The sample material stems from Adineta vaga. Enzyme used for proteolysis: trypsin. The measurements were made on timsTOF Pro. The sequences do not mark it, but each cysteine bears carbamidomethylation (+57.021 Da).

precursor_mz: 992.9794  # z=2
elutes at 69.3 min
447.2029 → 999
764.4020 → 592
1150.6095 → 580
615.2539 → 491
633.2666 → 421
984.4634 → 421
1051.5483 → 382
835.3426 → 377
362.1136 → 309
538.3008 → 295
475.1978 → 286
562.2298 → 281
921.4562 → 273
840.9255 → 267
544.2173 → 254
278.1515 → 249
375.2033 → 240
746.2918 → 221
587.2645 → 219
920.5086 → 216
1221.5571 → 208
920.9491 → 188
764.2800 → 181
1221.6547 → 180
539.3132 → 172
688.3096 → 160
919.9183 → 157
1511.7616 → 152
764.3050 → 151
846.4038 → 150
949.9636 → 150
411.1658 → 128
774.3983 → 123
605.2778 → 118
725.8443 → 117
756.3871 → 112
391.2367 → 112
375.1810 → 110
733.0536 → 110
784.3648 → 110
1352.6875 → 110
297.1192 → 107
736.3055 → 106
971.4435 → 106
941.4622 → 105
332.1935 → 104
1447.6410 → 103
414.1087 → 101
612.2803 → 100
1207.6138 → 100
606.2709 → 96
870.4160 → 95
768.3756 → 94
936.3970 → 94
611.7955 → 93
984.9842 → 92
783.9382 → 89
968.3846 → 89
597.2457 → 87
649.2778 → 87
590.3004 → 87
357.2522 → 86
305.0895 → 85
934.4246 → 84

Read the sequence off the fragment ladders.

With a charge of 2+, the precursor at m/z 992.9794 amounts to 1983.944 Da as a neutral molecule.

From the C-terminus, the y series, with water plus one proton (19.018) as its origin:
y2 278.1515: +259.1337 = possibly K + M
y3 391.2367: +113.0852 = L/I
y4 538.3008: +147.0641 = F
y6 764.4020: +226.1012 = possibly E + P
y7 920.5086: +156.1066 = R
y8 1051.5483: +131.0397 = M
y9 1150.6095: +99.0612 = V
y10 1221.6547: +71.0452 = A
y11 1352.6875: +131.0328 = M
Last y -> MH+ (whole peptide): 632.26 = residues left unassigned

b series, read from the N-terminus, beginning at a proton (1.007):
b(n) 305.0895: +304.0822 = residues left unassigned
b(n) 362.1136: +57.0241 = G
b(n) 475.1978: +113.0842 = L/I
b(n) 562.2298: +87.0320 = S
b(n) 633.2666: +71.0368 = A
b(n) 764.3050: +131.0384 = M
b(n) 835.3426: +71.0376 = A
b(n) 934.4246: +99.0820 = V
b(n) 1221.5571: +287.1325 = possibly M + R, or T + W
b(n) 1447.6410: +226.0839 = possibly E + P

What the steps support is [304.0822 Da]GLSAMAVMR[226.0839 Da]FL[259.1337 Da]; they leave the rest open. Any L could be I.

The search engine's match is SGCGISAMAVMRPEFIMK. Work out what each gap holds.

304.0822 = SGC[Carbamidomethyl] (calculated 304.084)
226.0839 = PE (calculated 226.095)
259.1337 = MK (calculated 259.135)
Total: 1983.940 Da calculated, 1983.944 Da from the precursor.

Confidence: 99%
Assigned peaks: {"y2": 278.1515, "y3": 391.2367, "y4": 538.3008, "y6": 764.4020, "y7": 920.5086, "y8": 1051.5483, "y9": 1150.6095, "y10": 1221.6547, "y11": 1352.6875, "y15²⁺": 840.9255, "y16²⁺": 920.9491, "b3": 305.0895, "b4": 362.1136, "b5": 475.1978, "b6": 562.2298, "b7": 633.2666, "b8": 764.3050, "b9": 835.3426, "b10": 934.4246, "b12": 1221.5571, "b14": 1447.6410, "b17²⁺": 919.9183, "b6-H2O": 544.2173, "b7-H2O": 615.2539, "b8-H2O": 746.2918, "a5": 447.2029, "a8": 736.3055, "parent-NH3²⁺": 984.4634, "y16²⁺+i": 921.4562}